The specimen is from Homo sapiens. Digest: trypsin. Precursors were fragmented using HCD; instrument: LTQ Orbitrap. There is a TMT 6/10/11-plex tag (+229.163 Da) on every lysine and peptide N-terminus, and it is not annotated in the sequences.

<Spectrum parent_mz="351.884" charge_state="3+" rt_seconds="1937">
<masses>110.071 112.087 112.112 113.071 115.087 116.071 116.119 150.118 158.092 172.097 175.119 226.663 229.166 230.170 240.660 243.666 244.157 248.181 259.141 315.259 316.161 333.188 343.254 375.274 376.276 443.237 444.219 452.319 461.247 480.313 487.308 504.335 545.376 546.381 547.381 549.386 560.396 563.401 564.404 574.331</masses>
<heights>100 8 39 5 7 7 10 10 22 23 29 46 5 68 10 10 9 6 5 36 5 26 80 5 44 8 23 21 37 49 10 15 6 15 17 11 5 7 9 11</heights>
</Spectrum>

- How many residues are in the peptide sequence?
  7 residues long.

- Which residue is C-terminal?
  R = arginine.

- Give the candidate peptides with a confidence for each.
  LHIQGTR
Chance of being right: 99%
Other contenders: none

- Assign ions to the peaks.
  110.071 Imm-H, 112.087 Imm-R-17, 158.092 y1-17, 175.119 y1, 230.170 whole tag, 240.660 b2^2, 259.141 y2-17, 315.259 a1, 316.161 y3-17, 333.188 y3, 343.254 b1, 443.237 y4-18, 444.219 y4-17, 452.319 a2, 461.247 y4, 480.313 b2, 574.331 y5

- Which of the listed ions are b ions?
  b1 and b2.

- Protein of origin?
  Mitochondrial outer membrane protein SLC25A46 (SLC25A46, Q96AG3), residues 341 to 347.

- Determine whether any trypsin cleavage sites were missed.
  There are none.

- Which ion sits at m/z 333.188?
  The m/z 333.188 peak is y3, meaning the last 3 residues (GTR), charge 1+.